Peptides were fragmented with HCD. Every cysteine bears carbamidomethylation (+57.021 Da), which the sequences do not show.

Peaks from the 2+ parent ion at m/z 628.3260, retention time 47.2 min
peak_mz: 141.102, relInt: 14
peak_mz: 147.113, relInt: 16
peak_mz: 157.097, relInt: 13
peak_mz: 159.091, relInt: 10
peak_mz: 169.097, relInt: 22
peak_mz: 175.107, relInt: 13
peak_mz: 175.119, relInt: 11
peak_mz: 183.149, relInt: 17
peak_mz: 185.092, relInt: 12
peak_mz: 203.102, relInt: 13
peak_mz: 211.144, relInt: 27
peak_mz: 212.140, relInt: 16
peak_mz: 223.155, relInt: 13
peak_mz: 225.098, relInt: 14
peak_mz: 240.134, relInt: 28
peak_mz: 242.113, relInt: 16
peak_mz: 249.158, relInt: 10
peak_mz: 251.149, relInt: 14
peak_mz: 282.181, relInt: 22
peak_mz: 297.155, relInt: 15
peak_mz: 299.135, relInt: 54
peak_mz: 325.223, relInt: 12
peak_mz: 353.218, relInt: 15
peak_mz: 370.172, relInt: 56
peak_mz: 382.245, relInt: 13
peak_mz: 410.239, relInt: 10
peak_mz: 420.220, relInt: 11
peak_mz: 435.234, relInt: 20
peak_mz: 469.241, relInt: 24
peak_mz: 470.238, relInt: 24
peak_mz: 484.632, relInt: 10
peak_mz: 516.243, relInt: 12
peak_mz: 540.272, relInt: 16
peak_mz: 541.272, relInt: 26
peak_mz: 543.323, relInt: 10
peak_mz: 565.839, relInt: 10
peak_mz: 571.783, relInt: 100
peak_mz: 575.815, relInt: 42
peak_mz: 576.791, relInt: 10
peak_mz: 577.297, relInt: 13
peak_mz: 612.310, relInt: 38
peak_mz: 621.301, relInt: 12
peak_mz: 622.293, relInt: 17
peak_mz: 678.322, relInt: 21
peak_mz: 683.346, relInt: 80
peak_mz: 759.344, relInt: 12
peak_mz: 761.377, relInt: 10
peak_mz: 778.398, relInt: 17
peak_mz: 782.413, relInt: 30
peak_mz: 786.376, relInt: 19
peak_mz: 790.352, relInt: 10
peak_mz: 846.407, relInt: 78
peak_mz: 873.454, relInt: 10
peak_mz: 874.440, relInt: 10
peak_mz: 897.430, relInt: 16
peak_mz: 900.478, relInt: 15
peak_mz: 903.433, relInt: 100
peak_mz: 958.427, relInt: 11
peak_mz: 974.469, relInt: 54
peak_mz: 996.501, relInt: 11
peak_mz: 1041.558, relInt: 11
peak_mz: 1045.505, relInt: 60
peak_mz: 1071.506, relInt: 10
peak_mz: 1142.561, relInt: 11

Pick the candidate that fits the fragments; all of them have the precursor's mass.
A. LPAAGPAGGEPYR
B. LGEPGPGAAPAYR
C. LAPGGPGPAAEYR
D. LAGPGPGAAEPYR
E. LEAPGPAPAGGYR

Best fit: A
b and y ions matched: 14 for A, 3 for B, 6 for C, 5 for D and 3 for E.

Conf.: 99%
Assigned peaks: {"175.119": "y1+", "183.149": "a2+", "211.144": "b2+", "240.134": "internal PAA", "282.181": "b3+", "297.155": "internal PAAG", "325.223": "a4+", "353.218": "b4+", "382.245": "a5+", "410.239": "b5+", "435.234": "y3+", "571.783": "y12++", "621.301": "y5+", "678.322": "y6+", "846.407": "y8+", "903.433": "y9+", "974.469": "y10+", "1045.505": "y11+", "1142.561": "y12+"}